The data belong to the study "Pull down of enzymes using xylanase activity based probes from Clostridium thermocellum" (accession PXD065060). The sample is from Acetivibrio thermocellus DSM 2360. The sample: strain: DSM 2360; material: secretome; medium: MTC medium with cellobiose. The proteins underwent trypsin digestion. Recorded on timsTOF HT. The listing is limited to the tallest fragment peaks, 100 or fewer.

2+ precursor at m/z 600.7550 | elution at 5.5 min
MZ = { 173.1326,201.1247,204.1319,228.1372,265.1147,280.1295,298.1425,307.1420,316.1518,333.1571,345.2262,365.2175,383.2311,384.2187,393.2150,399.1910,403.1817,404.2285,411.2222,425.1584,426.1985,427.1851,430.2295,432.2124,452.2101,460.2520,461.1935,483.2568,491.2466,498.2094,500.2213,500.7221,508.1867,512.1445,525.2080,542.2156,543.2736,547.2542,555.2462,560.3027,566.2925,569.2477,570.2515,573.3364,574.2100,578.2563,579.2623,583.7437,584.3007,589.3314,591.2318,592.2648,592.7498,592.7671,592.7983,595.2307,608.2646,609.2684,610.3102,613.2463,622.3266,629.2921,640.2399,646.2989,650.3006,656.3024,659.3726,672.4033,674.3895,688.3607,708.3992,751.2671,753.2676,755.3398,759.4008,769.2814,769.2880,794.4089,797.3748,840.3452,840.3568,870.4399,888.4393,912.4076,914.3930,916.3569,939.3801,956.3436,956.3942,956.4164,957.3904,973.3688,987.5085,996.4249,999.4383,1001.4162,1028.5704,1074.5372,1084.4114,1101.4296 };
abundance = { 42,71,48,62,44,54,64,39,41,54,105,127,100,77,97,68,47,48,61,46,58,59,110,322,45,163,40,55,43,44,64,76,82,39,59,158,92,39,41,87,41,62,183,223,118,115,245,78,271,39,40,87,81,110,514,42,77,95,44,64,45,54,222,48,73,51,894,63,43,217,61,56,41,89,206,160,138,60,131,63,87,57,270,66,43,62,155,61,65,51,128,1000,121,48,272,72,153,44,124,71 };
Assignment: VQGFEDW[+31.9898]C[+57.0215]K
Match probability: 90%
Could also be: none in contention
PTMs: dioxidation on W7 and carbamidomethylation on C8; Elemental formula: C52H73N13O18S; Share of listed intensity explained: 19%; Bond coverage: 7 of 8; Taxon: Acetivibrio thermocellus; Observed mass: 1199.495 Da; Residues whose order the peaks leave open: C8-K9
Fragment assignments: [(228.1372, "b2"), (307.1420, "y2"), (508.1867, "y3-NH3"), (525.2080, "y3"), (542.2156, "y8-H2O++"), (640.2399, "y4"), (751.2671, "y5-H2O"), (769.2814, "y5"), (916.3569, "y6"), (956.3436, "y7-NH3"), (973.3688, "y7"), (1084.4114, "y8-NH3"), (1101.4296, "y8")]